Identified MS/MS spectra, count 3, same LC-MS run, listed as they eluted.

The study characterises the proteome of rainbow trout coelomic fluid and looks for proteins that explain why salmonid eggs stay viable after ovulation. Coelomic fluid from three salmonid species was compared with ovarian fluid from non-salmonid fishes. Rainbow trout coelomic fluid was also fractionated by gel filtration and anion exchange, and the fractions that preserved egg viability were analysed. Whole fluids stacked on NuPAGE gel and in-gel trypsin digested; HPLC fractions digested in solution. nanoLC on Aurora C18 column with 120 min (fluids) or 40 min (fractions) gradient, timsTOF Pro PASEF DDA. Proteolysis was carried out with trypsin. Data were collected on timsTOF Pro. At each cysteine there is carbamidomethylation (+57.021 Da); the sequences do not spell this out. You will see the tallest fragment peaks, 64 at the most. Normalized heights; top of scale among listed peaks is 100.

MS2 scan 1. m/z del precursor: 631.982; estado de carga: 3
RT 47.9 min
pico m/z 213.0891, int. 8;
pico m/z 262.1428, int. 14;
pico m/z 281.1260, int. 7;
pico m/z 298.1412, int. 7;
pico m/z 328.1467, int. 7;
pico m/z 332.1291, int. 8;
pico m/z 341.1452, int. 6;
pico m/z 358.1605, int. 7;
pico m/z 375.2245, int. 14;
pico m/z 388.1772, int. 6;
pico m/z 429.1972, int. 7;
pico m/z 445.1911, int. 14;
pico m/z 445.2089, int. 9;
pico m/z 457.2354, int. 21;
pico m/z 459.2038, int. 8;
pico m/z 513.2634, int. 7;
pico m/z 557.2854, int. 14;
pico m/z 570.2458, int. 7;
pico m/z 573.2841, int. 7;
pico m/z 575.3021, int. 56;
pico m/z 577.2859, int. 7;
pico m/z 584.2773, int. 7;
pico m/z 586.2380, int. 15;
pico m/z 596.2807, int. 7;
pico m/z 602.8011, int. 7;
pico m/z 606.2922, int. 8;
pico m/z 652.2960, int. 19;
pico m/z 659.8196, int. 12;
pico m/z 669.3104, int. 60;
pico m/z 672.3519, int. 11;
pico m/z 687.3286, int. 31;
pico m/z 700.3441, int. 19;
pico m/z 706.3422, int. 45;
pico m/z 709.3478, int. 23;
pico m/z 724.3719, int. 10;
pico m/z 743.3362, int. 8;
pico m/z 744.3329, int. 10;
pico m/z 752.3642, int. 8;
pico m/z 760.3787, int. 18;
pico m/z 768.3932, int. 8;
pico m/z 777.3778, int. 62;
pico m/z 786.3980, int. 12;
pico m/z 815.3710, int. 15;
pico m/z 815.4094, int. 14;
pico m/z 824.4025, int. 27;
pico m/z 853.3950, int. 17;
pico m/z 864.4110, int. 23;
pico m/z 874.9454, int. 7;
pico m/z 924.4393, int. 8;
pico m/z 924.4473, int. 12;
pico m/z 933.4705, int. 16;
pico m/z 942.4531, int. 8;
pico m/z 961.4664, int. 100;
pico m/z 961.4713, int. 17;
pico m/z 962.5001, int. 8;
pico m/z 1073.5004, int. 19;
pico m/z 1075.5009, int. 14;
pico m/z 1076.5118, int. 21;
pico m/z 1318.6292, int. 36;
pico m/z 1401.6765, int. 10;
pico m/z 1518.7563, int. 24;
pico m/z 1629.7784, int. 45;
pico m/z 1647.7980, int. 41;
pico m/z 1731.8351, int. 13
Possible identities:
1. FVETVDKNPSAMAELDK 99%
Theoretical neutral mass: 1892.9190 Da | Matched intensity: 59% | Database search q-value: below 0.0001 | Protein: Multiple inositol polyphosphate phosphatase 1 (LOC115193758, A0A673ZKG2) | Residues: 216-232 | Order not fixed by the main ion series: F1-V2, D6-K7, A13-E14, D16-K17
Fragment ions:
pico m/z 213.0891, int. 8 = ?;
pico m/z 262.1428, int. 14 = y2;
pico m/z 281.1260, int. 7 = ?;
pico m/z 298.1412, int. 7 = ?;
pico m/z 328.1467, int. 7 = ?;
pico m/z 332.1291, int. 8 = int MAE;
pico m/z 341.1452, int. 6 = ?;
pico m/z 358.1605, int. 7 = int ELD;
pico m/z 375.2245, int. 14 = y3;
pico m/z 388.1772, int. 6 = ?;
pico m/z 429.1972, int. 7 = int AELD;
pico m/z 445.1911, int. 14 = int ETVD;
pico m/z 445.2089, int. 9 = int MAEL;
pico m/z 457.2354, int. 21 = ?;
pico m/z 459.2038, int. 8 = ?;
pico m/z 513.2634, int. 7 = ?;
pico m/z 557.2854, int. 14 = y5-H2O;
pico m/z 570.2458, int. 7 = ?;
pico m/z 573.2841, int. 7 = ?;
pico m/z 575.3021, int. 56 = y5;
pico m/z 577.2859, int. 7 = ?;
pico m/z 584.2773, int. 7 = ?;
pico m/z 586.2380, int. 15 = ?;
pico m/z 596.2807, int. 7 = ?;
pico m/z 602.8011, int. 7 = ?;
pico m/z 606.2922, int. 8 = ?;
pico m/z 652.2960, int. 19 = ?;
pico m/z 659.8196, int. 12 = y12++;
pico m/z 669.3104, int. 60 = ?;
pico m/z 672.3519, int. 11 = ?;
pico m/z 687.3286, int. 31 = b13-NH3++;
pico m/z 700.3441, int. 19 = y13-H2O++;
pico m/z 706.3422, int. 45 = y6;
pico m/z 709.3478, int. 23 = y13++;
pico m/z 724.3719, int. 10 = ?;
pico m/z 743.3362, int. 8 = ?;
pico m/z 744.3329, int. 10 = ?;
pico m/z 752.3642, int. 8 = ?;
pico m/z 760.3787, int. 18 = ?;
pico m/z 768.3932, int. 8 = ?;
pico m/z 777.3778, int. 62 = y7;
pico m/z 786.3980, int. 12 = ?;
pico m/z 815.3710, int. 15 = ?;
pico m/z 815.4094, int. 14 = y15-H2O++;
pico m/z 824.4025, int. 27 = y15++;
pico m/z 853.3950, int. 17 = ?;
pico m/z 864.4110, int. 23 = y8;
pico m/z 874.9454, int. 7 = ?;
pico m/z 924.4393, int. 8 = ?;
pico m/z 924.4473, int. 12 = ?;
pico m/z 933.4705, int. 16 = b8;
pico m/z 942.4531, int. 8 = ?;
pico m/z 961.4664, int. 100 = y9;
pico m/z 961.4713, int. 17 = ?;
pico m/z 962.5001, int. 8 = ?;
pico m/z 1073.5004, int. 19 = ?;
pico m/z 1075.5009, int. 14 = y10;
pico m/z 1076.5118, int. 21 = ?;
pico m/z 1318.6292, int. 36 = y12;
pico m/z 1401.6765, int. 10 = ?;
pico m/z 1518.7563, int. 24 = y14;
pico m/z 1629.7784, int. 45 = y15-H2O;
pico m/z 1647.7980, int. 41 = y15;
pico m/z 1731.8351, int. 13 = ?

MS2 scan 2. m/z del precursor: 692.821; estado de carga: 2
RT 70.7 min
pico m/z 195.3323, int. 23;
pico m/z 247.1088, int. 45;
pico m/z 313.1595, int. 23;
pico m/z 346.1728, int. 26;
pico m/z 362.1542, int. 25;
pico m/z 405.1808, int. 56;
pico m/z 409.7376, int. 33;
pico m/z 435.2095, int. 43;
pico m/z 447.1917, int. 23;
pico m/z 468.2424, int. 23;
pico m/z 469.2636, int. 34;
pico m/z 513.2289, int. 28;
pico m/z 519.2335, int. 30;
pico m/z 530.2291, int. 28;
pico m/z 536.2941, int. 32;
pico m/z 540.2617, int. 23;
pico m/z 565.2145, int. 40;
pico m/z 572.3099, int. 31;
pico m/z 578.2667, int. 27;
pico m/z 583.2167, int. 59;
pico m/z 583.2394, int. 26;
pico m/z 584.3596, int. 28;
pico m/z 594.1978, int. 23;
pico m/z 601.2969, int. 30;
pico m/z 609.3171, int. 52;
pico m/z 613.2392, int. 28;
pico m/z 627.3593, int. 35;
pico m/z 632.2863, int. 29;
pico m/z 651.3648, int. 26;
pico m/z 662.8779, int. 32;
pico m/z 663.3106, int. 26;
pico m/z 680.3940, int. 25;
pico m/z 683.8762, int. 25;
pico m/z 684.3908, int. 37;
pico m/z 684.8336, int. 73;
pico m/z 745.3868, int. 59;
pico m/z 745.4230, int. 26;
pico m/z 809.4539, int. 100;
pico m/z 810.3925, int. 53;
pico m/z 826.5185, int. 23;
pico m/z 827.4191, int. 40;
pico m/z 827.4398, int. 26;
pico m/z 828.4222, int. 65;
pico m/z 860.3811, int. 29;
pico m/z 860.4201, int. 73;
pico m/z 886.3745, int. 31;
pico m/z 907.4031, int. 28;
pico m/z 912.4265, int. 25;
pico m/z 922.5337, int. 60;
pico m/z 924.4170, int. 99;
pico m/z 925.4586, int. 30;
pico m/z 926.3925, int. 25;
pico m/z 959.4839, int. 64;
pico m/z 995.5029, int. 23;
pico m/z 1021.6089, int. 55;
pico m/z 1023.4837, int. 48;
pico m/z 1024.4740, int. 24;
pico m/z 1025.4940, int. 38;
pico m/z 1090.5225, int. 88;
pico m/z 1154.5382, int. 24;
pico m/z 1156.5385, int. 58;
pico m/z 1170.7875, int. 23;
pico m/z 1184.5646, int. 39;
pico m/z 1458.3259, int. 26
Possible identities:
1. MVMVDLLCEM[+15.9949]K 90%
Theoretical neutral mass: 1383.6270 Da | Matched intensity: 27% | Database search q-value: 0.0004 | Order not fixed by the main ion series: M1-V2, D5-L7, C8-K11
Fragment ions:
pico m/z 195.3323, int. 23 = ?;
pico m/z 247.1088, int. 45 = ?;
pico m/z 313.1595, int. 23 = ?;
pico m/z 346.1728, int. 26 = ?;
pico m/z 362.1542, int. 25 = b3;
pico m/z 405.1808, int. 56 = y3-H2O;
pico m/z 409.7376, int. 33 = ?;
pico m/z 435.2095, int. 43 = ?;
pico m/z 447.1917, int. 23 = ?;
pico m/z 468.2424, int. 23 = ?;
pico m/z 469.2636, int. 34 = ?;
pico m/z 513.2289, int. 28 = ?;
pico m/z 519.2335, int. 30 = ?;
pico m/z 530.2291, int. 28 = ?;
pico m/z 536.2941, int. 32 = ?;
pico m/z 540.2617, int. 23 = ?;
pico m/z 565.2145, int. 40 = y4-H2O;
pico m/z 572.3099, int. 31 = ?;
pico m/z 578.2667, int. 27 = ?;
pico m/z 583.2167, int. 59 = y4;
pico m/z 583.2394, int. 26 = ?;
pico m/z 584.3596, int. 28 = ?;
pico m/z 594.1978, int. 23 = ?;
pico m/z 601.2969, int. 30 = ?;
pico m/z 609.3171, int. 52 = ?;
pico m/z 613.2392, int. 28 = ?;
pico m/z 627.3593, int. 35 = ?;
pico m/z 632.2863, int. 29 = ?;
pico m/z 651.3648, int. 26 = ?;
pico m/z 662.8779, int. 32 = ?;
pico m/z 663.3106, int. 26 = ?;
pico m/z 680.3940, int. 25 = ?;
pico m/z 683.8762, int. 25 = ?;
pico m/z 684.3908, int. 37 = ?;
pico m/z 684.8336, int. 73 = ?;
pico m/z 745.3868, int. 59 = y6-CH4SO;
pico m/z 745.4230, int. 26 = ?;
pico m/z 809.4539, int. 100 = ?;
pico m/z 810.3925, int. 53 = ?;
pico m/z 826.5185, int. 23 = ?;
pico m/z 827.4191, int. 40 = ?;
pico m/z 827.4398, int. 26 = ?;
pico m/z 828.4222, int. 65 = ?;
pico m/z 860.3811, int. 29 = ?;
pico m/z 860.4201, int. 73 = y7-CH4SO;
pico m/z 886.3745, int. 31 = ?;
pico m/z 907.4031, int. 28 = y7-NH3;
pico m/z 912.4265, int. 25 = ?;
pico m/z 922.5337, int. 60 = ?;
pico m/z 924.4170, int. 99 = y7;
pico m/z 925.4586, int. 30 = ?;
pico m/z 926.3925, int. 25 = ?;
pico m/z 959.4839, int. 64 = y8-CH4SO;
pico m/z 995.5029, int. 23 = ?;
pico m/z 1021.6089, int. 55 = ?;
pico m/z 1023.4837, int. 48 = y8;
pico m/z 1024.4740, int. 24 = ?;
pico m/z 1025.4940, int. 38 = ?;
pico m/z 1090.5225, int. 88 = y9-CH4SO;
pico m/z 1154.5382, int. 24 = y9;
pico m/z 1156.5385, int. 58 = ?;
pico m/z 1170.7875, int. 23 = ?;
pico m/z 1184.5646, int. 39 = ?;
pico m/z 1458.3259, int. 26 = ?

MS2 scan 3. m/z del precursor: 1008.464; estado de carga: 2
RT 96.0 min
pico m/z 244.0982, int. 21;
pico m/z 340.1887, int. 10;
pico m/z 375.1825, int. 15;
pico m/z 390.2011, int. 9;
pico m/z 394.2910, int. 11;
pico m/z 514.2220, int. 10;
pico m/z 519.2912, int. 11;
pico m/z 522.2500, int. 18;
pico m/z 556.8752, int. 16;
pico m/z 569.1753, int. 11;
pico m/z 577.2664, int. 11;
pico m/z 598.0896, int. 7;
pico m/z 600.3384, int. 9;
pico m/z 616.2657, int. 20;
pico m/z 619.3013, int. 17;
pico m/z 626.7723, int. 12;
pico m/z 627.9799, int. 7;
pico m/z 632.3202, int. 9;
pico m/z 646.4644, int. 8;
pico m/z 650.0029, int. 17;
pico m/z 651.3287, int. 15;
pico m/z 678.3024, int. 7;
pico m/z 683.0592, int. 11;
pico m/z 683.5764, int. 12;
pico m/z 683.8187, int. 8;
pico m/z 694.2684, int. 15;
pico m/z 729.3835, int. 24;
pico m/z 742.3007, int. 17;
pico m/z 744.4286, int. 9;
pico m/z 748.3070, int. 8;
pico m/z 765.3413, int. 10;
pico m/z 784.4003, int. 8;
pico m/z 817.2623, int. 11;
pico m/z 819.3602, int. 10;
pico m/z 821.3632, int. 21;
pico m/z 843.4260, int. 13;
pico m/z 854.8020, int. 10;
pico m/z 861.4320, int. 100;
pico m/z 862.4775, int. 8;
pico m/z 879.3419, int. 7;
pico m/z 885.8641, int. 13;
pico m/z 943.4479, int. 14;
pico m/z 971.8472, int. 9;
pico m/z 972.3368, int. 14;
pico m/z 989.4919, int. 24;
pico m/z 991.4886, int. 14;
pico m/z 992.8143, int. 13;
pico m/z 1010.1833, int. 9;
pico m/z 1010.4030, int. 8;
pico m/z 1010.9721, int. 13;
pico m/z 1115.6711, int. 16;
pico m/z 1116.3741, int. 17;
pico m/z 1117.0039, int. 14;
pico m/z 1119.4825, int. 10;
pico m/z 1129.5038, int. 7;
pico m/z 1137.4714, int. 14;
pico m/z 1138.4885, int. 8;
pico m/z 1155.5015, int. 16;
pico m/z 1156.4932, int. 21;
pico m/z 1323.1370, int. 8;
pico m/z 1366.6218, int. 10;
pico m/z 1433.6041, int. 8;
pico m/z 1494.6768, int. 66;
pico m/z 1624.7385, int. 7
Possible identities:
1. YLGNETSDFQPLEFLEN 90%
Theoretical neutral mass: 2014.9160 Da | Matched intensity: 41% | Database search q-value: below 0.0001 | Protein: C3/C5 convertase (LOC115204449, A0A673WEB9) | Residues: 757-773 | Order not fixed by the main ion series: Y1-E5, D8-F9, P11-E13, L15-N17
Fragment ions:
pico m/z 244.0982, int. 21 = ?;
pico m/z 340.1887, int. 10 = int PLE;
pico m/z 375.1825, int. 15 = y3;
pico m/z 390.2011, int. 9 = int LEF;
pico m/z 394.2910, int. 11 = ?;
pico m/z 514.2220, int. 10 = ?;
pico m/z 519.2912, int. 11 = ?;
pico m/z 522.2500, int. 18 = y4;
pico m/z 556.8752, int. 16 = ?;
pico m/z 569.1753, int. 11 = ?;
pico m/z 577.2664, int. 11 = b5;
pico m/z 598.0896, int. 7 = ?;
pico m/z 600.3384, int. 9 = int PLEFL;
pico m/z 616.2657, int. 20 = ?;
pico m/z 619.3013, int. 17 = ?;
pico m/z 626.7723, int. 12 = ?;
pico m/z 627.9799, int. 7 = ?;
pico m/z 632.3202, int. 9 = ?;
pico m/z 646.4644, int. 8 = ?;
pico m/z 650.0029, int. 17 = ?;
pico m/z 651.3287, int. 15 = ?;
pico m/z 678.3024, int. 7 = b6;
pico m/z 683.0592, int. 11 = ?;
pico m/z 683.5764, int. 12 = ?;
pico m/z 683.8187, int. 8 = ?;
pico m/z 694.2684, int. 15 = ?;
pico m/z 729.3835, int. 24 = int PLEFLE;
pico m/z 742.3007, int. 17 = ?;
pico m/z 744.4286, int. 9 = ?;
pico m/z 748.3070, int. 8 = b7-NH3;
pico m/z 765.3413, int. 10 = b7;
pico m/z 784.4003, int. 8 = ?;
pico m/z 817.2623, int. 11 = ?;
pico m/z 819.3602, int. 10 = ?;
pico m/z 821.3632, int. 21 = ?;
pico m/z 843.4260, int. 13 = y7-H2O;
pico m/z 854.8020, int. 10 = ?;
pico m/z 861.4320, int. 100 = y7;
pico m/z 862.4775, int. 8 = ?;
pico m/z 879.3419, int. 7 = ?;
pico m/z 885.8641, int. 13 = ?;
pico m/z 943.4479, int. 14 = ?;
pico m/z 971.8472, int. 9 = ?;
pico m/z 972.3368, int. 14 = ?;
pico m/z 989.4919, int. 24 = y8;
pico m/z 991.4886, int. 14 = ?;
pico m/z 992.8143, int. 13 = ?;
pico m/z 1010.1833, int. 9 = ?;
pico m/z 1010.4030, int. 8 = b9-NH3;
pico m/z 1010.9721, int. 13 = ?;
pico m/z 1115.6711, int. 16 = ?;
pico m/z 1116.3741, int. 17 = ?;
pico m/z 1117.0039, int. 14 = ?;
pico m/z 1119.4825, int. 10 = ?;
pico m/z 1129.5038, int. 7 = ?;
pico m/z 1137.4714, int. 14 = b10-H2O;
pico m/z 1138.4885, int. 8 = b10-NH3;
pico m/z 1155.5015, int. 16 = b10;
pico m/z 1156.4932, int. 21 = ?;
pico m/z 1323.1370, int. 8 = ?;
pico m/z 1366.6218, int. 10 = ?;
pico m/z 1433.6041, int. 8 = ?;
pico m/z 1494.6768, int. 66 = b13;
pico m/z 1624.7385, int. 7 = b14-NH3